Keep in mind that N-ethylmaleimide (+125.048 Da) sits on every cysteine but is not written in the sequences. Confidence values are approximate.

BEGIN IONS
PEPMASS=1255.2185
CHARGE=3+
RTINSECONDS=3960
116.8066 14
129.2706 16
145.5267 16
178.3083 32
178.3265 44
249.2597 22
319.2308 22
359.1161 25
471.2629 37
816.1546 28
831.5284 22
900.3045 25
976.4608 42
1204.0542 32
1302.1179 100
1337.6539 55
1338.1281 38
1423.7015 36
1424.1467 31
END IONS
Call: NDEETEEAGDAPVGNNAVSDAADQLANTHLEDGAAPR (60%)
Neutral mass: 3762.634 Da
Ions assigned: 471.2629 = y5, 976.4608 = y19(2+), 1204.0542 = y24(2+), 1302.1179 = y26(2+), 359.1161 = b3, 900.3045 = b8-H2O

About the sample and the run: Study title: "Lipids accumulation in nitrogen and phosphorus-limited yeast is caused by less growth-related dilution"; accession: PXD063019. Species in the dataset: Yarrowia lipolytica and Rhodotorula toruloides. Experimental condition: strain: IFO0880; material: cells; method: label-free data-dependent acquisition, Orbitrap Fusion Lumos. The protein sample was treated with trypsin for digestion. For these spectra the fragmentation method was HCD.